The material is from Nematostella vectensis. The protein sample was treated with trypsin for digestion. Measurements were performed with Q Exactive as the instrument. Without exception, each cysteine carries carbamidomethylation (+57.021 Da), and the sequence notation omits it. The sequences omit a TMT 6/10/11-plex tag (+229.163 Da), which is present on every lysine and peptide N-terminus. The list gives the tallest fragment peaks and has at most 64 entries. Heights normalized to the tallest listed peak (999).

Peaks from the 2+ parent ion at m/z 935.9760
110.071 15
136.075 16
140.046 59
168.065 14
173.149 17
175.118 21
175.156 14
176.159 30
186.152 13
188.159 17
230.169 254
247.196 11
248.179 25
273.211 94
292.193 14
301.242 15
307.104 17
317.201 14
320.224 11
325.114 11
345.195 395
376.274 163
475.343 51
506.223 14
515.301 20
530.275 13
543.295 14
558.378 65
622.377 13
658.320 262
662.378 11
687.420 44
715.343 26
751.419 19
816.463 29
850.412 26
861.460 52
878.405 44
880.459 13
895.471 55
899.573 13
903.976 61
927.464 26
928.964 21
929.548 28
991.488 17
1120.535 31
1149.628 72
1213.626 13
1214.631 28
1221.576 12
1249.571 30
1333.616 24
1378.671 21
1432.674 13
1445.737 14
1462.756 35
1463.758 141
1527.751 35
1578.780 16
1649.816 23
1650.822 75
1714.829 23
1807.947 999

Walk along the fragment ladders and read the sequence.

The 2+ precursor ion, m/z 935.9760, has neutral mass 1869.937 Da.

Beginning at water plus a proton (19.018), read the y ions from the C-terminus:
y1 376.274: +357.256 = K(+229.16)
y2 475.343: +99.069 = V
y3 622.377: +147.034 = M(+15.99)
y4 751.419: +129.042 = E
y5 880.459: +129.040 = E
y? 1213.626: +333.167 = a gap consistent with F + W
From the last y ion to the intact peptide (MH+): 657.32 = an open gap

From the N-terminus, the b series, with one proton (1.007) as its origin:
b1 345.195: +344.188 = D with the terminal +229.16
b3 543.295: +198.100 = a gap consistent with P + T
b4 658.320: +115.025 = D
b5 715.343: +57.023 = G
b6 878.405: +163.062 = Y
b7 991.488: +113.083 = L/I
b8 1120.535: +129.047 = E
b9 1249.571: +129.036 = E
Mass difference, last b ion to MH+ minus H2O: 603.36 = an open gap

Putting the steps together: D[198.100 Da]DGYLEEM[Oxidation]VK. This is not a full sequence. L stands for leucine or isoleucine, which have the same mass.

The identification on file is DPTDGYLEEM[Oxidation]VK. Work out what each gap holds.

PT weighs 198.100, for the gap of 198.100.
The whole peptide comes to 1869.944 Da, against 1869.937 measured.

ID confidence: firm, 99%
Peak annotations:
136.08 Y immonium
230.17 tag ion
317.20 a1+
345.20 b1+
376.27 y1+
475.34 y2+
515.30 a3+
543.30 b3+
558.38 y3-CH4SO+
622.38 y3+
658.32 b4+
687.42 y4-CH4SO+
715.34 b5+
751.42 y4+
816.46 y5-CH4SO+
850.41 a6+
878.41 b6+
880.46 y5+
903.98 p-CH4SO++
927.46 p-NH3++
929.55 y6-CH4SO+
991.49 b7+
1120.54 b8+
1149.63 y8-CH4SO+
1213.63 y8+
1221.58 a9+
1249.57 b9+
1462.76 y11-CH4SO+